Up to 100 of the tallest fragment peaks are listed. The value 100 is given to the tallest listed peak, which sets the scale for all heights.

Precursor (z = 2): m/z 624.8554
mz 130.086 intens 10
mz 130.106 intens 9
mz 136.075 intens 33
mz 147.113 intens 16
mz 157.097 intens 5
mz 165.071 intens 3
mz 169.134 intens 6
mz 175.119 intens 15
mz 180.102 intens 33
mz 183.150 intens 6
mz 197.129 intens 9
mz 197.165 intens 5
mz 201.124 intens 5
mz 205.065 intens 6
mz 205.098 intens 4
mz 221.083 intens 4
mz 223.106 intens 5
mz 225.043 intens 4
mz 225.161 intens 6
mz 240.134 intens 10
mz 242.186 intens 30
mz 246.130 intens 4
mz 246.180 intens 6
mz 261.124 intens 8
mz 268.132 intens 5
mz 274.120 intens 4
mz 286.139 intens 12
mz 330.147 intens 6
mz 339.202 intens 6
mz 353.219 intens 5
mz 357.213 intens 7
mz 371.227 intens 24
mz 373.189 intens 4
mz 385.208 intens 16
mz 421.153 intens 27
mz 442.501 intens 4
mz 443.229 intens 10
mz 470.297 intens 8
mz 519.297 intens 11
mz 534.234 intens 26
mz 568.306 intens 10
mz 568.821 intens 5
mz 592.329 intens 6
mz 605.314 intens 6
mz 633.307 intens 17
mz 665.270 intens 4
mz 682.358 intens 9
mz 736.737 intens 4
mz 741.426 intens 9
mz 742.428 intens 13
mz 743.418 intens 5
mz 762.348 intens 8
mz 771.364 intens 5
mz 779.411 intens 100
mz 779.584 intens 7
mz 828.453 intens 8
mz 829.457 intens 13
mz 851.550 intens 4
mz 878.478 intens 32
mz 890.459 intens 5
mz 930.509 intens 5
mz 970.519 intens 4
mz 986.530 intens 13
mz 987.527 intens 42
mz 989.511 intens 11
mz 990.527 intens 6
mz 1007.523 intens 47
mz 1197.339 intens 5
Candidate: LKEVPYC(cam)IVK (0.99)
PTMs: carbamidomethylation on C7
Formula: C58H97N13O15S
Calculated monoisotopic mass: 1247.6948 Da
Explained intensity: 57%
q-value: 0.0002
Observed mass: 1247.696 Da
Order not fixed by the main ion series: C7-I8
Matched peaks: y1-NH3 130.086 | Imm-Y 136.075 | y1 147.113 | int. VP-CO 169.134 | int. VP 197.129 | b2-NH3 225.161 | b2 242.186 | y2 246.180 | int. PY 261.124 | int. C(cam)I 274.120 | int. KEV-H2O 339.202 | b3-H2O 353.219 | int. KEV 357.213 | b3 371.227 | int. C(cam)IV 373.189 | int. PYC(cam) 421.153 | b4 470.297 | y4 519.297 | int. PYC(cam)I 534.234 | y9++ 568.306 | int. PYC(cam)IV 633.307 | y5 682.358 | y6 779.411 | y7 878.478 | y8-H2O 989.511 | y8 1007.523

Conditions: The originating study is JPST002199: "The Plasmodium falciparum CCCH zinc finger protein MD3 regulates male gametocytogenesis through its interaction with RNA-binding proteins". Experimental condition: organism: Plasmodium falciparum. Digestion was done with trypsin. Precursor fragmentation: HCD.